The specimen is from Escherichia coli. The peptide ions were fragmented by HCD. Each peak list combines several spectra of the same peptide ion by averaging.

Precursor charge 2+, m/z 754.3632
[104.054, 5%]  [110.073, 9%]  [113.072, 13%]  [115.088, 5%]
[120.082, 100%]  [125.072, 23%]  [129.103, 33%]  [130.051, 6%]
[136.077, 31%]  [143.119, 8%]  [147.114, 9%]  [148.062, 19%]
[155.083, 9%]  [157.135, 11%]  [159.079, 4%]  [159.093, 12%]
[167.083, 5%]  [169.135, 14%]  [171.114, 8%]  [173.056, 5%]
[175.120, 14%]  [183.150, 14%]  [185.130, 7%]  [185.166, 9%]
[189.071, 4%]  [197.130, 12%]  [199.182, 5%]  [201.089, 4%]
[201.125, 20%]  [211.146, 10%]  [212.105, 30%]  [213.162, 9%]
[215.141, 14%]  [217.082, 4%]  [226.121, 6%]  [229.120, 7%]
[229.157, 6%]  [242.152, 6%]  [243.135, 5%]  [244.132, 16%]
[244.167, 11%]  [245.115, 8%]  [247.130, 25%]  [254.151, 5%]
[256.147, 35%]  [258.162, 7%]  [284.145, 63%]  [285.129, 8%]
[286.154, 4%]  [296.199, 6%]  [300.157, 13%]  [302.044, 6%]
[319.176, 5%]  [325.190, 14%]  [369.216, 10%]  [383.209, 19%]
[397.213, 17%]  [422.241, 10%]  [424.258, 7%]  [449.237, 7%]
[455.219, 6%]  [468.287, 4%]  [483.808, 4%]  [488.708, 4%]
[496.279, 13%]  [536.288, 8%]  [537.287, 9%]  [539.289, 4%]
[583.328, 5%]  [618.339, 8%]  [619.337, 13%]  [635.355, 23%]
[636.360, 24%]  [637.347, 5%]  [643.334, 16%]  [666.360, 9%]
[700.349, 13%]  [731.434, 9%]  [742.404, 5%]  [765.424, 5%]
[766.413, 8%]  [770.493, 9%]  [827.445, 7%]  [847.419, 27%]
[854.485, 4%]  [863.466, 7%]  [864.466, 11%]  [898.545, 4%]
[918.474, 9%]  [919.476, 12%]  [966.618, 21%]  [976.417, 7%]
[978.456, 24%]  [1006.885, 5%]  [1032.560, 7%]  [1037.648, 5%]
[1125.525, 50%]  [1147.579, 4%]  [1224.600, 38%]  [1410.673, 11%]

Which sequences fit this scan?
  PWVFMFSAGYRF | near certain, 99%

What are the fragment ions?
104.054 Imm-M; 120.082 Imm-F; 136.077 Imm-Y; 159.093 Imm-W; 256.147 a2; 284.145 b2; 383.209 b3; 700.349 y6; 847.419 y7; 978.456 y8; 1125.525 y9; 1224.600 y10; 1410.673 y11